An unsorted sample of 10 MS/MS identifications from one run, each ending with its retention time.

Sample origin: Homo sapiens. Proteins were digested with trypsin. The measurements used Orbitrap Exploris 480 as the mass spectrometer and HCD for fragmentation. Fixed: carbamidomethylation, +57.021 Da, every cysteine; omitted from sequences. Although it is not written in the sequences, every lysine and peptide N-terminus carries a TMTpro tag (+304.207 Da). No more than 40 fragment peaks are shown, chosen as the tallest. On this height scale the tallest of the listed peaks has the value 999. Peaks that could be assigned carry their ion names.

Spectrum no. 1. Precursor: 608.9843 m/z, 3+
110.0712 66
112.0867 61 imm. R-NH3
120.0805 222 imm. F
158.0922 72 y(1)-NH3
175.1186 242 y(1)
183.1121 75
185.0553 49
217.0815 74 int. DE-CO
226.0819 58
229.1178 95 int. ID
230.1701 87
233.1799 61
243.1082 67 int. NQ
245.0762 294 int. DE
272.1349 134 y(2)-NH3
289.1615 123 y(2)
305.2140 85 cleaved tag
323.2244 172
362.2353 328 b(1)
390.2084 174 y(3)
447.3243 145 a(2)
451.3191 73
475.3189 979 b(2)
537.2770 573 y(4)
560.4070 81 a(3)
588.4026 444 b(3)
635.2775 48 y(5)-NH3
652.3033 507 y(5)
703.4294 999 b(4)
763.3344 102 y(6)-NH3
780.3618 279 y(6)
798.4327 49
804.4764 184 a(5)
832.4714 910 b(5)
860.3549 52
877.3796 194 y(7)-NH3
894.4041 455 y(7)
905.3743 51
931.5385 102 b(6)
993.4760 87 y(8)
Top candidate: GLIDEVNQDFTNR
Confidence: 99%
Next best: none
tR = 77.5 min

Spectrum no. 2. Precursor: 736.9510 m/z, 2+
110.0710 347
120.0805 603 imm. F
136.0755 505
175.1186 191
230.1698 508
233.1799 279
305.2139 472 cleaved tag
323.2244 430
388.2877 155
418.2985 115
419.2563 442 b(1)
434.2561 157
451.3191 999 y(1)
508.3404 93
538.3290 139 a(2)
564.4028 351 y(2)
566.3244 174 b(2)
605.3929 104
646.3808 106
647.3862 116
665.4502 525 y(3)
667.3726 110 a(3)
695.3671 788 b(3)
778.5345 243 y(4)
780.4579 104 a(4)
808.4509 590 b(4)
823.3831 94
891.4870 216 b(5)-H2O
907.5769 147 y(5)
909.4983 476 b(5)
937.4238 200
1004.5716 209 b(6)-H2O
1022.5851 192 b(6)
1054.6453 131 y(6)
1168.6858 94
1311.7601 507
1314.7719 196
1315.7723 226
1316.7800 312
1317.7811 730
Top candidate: NFEITIK
Confidence: 99%
Next best: none
tR = 83.0 min

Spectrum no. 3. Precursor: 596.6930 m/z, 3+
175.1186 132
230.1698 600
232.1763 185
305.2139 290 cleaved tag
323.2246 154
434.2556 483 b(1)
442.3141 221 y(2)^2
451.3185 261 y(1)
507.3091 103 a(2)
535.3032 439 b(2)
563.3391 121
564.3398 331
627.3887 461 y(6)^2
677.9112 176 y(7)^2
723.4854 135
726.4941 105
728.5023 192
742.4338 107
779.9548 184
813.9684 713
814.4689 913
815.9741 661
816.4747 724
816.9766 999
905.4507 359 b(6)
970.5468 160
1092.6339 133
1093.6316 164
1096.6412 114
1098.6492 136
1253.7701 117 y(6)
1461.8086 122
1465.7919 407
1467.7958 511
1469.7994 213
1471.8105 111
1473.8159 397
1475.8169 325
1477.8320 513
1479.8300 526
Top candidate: ETPASDKK
Confidence: 95%
Next best: none
tR = 37.8 min

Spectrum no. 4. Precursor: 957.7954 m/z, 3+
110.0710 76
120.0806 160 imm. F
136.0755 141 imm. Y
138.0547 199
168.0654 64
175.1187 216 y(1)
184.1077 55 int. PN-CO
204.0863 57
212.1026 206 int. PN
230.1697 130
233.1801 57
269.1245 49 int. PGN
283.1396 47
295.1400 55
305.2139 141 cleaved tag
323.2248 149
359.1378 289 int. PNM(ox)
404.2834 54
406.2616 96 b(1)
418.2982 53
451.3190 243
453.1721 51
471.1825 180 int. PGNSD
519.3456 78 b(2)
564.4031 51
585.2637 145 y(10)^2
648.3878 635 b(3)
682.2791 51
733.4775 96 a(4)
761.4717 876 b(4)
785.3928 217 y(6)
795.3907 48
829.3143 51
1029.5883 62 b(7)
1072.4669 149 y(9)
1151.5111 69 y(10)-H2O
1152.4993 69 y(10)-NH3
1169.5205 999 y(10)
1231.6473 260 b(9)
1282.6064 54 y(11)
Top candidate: TLEIPGNSDPNM(ox)IPDGDFNSYVR
Confidence: 99%
Next best: none
tR = 92.4 min

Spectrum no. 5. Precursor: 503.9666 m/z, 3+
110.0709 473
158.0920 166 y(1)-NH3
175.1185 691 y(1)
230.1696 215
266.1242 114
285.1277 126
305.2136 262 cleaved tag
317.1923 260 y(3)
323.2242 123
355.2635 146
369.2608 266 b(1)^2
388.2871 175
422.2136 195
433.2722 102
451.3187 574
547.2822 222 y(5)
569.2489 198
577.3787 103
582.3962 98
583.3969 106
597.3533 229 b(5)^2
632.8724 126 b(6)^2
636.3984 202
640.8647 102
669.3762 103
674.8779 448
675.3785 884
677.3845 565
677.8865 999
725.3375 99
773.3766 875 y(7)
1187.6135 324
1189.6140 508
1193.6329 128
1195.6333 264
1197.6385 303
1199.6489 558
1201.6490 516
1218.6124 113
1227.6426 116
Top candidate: KPETEAAR
Confidence: 99%
Next best: none
tR = 30.4 min

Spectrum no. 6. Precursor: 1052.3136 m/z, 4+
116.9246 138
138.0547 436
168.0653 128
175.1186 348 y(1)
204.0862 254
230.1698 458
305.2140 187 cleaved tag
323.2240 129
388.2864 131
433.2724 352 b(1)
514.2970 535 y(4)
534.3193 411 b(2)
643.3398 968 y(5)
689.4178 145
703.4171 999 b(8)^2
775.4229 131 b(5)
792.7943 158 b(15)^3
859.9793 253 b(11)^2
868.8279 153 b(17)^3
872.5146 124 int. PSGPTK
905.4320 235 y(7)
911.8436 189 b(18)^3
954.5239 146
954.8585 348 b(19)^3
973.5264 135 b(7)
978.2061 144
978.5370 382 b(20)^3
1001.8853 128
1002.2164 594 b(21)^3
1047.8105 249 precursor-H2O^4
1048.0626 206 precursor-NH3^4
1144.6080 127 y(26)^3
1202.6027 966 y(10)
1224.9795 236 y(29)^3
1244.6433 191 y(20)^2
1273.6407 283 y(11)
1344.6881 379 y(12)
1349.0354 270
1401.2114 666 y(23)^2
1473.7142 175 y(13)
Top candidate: QTPSGPTKPSEGPAKVEEEAAPSIFDEPLER
Confidence: 99%
Next best: none
tR = 80.3 min

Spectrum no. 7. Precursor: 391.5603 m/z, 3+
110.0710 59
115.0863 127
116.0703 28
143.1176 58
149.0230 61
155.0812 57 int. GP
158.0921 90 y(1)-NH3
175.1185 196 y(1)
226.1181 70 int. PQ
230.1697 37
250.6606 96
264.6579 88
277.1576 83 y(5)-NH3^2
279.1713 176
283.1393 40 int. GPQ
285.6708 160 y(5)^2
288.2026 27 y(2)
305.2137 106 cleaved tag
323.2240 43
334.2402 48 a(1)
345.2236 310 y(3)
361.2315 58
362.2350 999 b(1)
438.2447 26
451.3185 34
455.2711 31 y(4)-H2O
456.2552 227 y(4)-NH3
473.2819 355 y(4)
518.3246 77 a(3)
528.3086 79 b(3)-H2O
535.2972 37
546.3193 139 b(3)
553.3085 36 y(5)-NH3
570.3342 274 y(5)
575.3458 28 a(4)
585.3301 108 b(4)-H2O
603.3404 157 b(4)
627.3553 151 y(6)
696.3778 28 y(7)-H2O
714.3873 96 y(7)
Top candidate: GPSGPQGIR
Confidence: 99%
Next best: none
tR = 34.0 min

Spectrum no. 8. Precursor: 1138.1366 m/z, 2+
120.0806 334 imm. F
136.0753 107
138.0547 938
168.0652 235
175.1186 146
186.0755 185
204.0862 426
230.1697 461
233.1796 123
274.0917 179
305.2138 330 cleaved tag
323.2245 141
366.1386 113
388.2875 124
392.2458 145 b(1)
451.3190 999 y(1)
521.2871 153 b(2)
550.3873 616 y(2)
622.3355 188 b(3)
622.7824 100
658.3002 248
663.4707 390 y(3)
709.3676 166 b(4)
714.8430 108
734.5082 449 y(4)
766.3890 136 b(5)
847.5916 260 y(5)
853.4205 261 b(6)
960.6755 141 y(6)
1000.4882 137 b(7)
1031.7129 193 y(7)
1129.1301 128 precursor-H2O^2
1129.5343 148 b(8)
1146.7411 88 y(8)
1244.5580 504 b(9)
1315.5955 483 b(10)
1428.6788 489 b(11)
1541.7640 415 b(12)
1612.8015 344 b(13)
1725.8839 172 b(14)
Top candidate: SETSGSFEDALLAIVK
Confidence: 99%
Next best: none
tR = 104.8 min

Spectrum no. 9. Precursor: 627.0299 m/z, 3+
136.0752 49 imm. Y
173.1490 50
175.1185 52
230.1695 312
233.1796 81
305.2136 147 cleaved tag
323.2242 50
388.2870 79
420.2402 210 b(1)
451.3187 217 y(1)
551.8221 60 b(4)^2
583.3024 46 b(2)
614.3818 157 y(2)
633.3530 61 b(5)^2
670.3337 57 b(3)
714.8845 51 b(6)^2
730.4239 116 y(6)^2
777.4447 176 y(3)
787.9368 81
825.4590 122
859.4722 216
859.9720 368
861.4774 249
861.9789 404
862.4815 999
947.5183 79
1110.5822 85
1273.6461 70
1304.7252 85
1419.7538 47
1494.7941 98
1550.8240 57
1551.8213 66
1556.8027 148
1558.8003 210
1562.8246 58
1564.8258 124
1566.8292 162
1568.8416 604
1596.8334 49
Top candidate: DYSKYYK
Confidence: 99%
Next best: none
tR = 56.1 min

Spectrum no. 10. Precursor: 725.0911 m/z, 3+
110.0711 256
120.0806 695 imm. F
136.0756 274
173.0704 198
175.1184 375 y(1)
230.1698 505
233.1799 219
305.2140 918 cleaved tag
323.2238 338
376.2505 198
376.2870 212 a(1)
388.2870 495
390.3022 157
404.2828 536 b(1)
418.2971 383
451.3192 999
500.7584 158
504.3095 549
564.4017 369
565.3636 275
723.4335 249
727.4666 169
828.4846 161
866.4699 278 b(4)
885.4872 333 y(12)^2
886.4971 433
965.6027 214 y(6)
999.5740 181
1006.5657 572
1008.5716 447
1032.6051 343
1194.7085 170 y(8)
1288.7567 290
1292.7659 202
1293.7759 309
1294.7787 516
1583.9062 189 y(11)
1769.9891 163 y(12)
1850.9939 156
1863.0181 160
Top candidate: VWFELTQGSITKR
Confidence: 99%
Next best: none
tR = 89.7 min